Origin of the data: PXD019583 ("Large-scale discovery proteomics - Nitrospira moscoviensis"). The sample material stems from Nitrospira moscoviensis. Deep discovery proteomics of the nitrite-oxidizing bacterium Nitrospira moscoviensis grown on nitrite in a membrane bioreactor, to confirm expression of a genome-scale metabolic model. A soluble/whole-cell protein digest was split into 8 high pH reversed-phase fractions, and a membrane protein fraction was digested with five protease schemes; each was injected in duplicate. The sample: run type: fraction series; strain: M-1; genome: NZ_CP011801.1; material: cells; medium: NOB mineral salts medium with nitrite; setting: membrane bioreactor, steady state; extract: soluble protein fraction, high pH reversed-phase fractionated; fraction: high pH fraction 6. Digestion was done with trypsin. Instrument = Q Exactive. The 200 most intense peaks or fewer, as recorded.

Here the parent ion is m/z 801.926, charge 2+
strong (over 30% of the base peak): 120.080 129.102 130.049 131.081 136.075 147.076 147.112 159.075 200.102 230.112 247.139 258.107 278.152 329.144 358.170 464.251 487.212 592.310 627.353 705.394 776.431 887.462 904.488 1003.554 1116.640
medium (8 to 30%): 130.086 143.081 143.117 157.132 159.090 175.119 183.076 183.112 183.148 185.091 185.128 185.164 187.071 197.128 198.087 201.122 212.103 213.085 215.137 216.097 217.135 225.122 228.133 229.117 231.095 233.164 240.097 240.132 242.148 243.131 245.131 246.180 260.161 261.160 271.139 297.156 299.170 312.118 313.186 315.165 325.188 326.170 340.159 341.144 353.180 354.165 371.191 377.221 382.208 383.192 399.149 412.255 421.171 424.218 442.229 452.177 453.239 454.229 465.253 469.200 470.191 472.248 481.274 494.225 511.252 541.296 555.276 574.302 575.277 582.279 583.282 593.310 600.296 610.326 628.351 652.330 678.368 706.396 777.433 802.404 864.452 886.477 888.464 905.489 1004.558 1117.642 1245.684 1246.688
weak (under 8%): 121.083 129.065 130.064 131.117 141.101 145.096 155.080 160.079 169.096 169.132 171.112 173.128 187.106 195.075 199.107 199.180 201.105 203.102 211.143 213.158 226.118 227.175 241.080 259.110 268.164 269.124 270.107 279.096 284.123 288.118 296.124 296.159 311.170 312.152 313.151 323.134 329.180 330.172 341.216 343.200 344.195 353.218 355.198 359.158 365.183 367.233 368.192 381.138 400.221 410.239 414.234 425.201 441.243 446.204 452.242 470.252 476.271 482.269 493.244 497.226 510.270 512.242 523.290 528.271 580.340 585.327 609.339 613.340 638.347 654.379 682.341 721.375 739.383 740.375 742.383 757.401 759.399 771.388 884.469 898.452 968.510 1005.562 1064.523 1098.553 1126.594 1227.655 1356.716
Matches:
* SAAQELVQAIQSVMK, 99%
Elemental formula: C68H119N19O23S
Share of listed intensity explained: 58%
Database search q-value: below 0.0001
Neutral mass: 1601.837 Da
Order not shown by the fragments: S1-A2
Annotated peaks:
147.112: y1
278.152: y2
377.221: y3
464.251: y4
592.310: y5
705.394: y6
776.431: y7
904.488: y8
1003.554: y9
1116.640: y10
1245.684: y11
159.075: b2
230.112: b3
358.170: b4
487.212: b5
600.296: b6
898.452: b9
129.102: y1-H2O
130.086: y1-NH3
574.302: y5-H2O
759.399: y7-NH3
886.477: y8-H2O
887.462: y8-NH3
1356.716: y12-NH3
678.368: y12-H2O 2+
212.103: b3-H2O
340.159: b4-H2O
341.144: b4-NH3
469.200: b5-H2O
682.341: b7-NH3
131.081: a2
143.081: int(AA)
157.132: int(AI-CO)
169.096: int(SV-H2O)
185.128: int(AI)
185.164: int(LV-CO)
187.106: int(SV)
198.087: int(QS-H2O)
200.102: int(AQ)
213.158: int(LV)
215.137: int(EL-CO)
216.097: int(QS)
225.122: int(EL-H2O)
228.133: int(VQ)
240.097: int(QE-H2O)
242.148: int(IQ)
243.131: int(EL)
258.107: int(QE)
271.139: int(AAQ)
297.156: int(QSV-H2O)
299.170: int(VQA)
311.170: int(IQS-H2O)
313.186: int(QAI)
315.165: int(QSV)
329.144: int(AQE)
329.180: int(IQS)
341.216: int(LVQ)
353.180: int(QEL-H2O)
371.191: int(QEL)
412.255: int(LVQA)
441.243: int(QAIQ)
442.229: int(AQEL)
446.204: int(QSVM)
160.079: b2 isotope
201.105: int(AQ) isotope
259.110: int(QE) isotope
465.253: y4 isotope
593.310: y5 isotope
706.396: y6 isotope
777.433: y7 isotope
888.464: y8-NH3 isotope
905.489: y8 isotope
1004.558: y9 isotope
1005.562: y9 2nd isotope
1117.642: y10 isotope
1246.688: y11 isotope